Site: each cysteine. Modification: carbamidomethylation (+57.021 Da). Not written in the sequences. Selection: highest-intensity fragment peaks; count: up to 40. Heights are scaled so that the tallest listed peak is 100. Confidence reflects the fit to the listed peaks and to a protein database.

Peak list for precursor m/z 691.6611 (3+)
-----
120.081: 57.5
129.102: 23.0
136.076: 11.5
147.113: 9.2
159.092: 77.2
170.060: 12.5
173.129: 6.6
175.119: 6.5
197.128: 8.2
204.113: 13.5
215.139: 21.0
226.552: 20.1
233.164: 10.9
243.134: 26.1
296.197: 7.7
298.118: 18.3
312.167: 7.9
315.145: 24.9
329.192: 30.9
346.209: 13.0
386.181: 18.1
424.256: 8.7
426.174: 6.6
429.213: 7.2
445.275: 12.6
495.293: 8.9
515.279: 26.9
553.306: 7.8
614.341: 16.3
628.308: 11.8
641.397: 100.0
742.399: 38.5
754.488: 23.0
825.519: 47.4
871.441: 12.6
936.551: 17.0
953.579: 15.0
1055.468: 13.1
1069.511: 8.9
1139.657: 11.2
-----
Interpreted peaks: {"120.081": "immonium F", "136.076": "immonium Y", "159.092": "immonium W", "175.119": "y1", "233.164": "a2", "312.167": "y3-NH3", "329.192": "y3", "614.341": "y5", "742.399": "y7", "871.441": "y8", "1055.468": "b9"}
Potential peptides:
1) FLKDYSGEDFEGAVWPGR	90%
Modified residues: none
Monoisotopic mass: 2071.9640 Da
Matched intensity: 35%
Cleavages seen: 6 of 17
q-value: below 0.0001
Source protein: Family 31 glycosyl hydrolase, alpha-glucosidase (Ferpe_1831, H9UED9)
Residues: 274-291
Organism: Fervidobacterium pennivorans
Peptide ends: one end was not made by the enzyme
Stretches of unproven order: F1-D9, G12-A13, V14-W15, P16-G17

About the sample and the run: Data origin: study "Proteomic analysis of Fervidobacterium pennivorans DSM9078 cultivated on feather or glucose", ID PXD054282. The sample analysed here came from Fervidobacterium pennivorans DSM 9078. Recorded for this sample: strain: DSM 9078; genome: CP003260. Peptides were generated by digestion with trypsin. The data come from Orbitrap Exploris 480.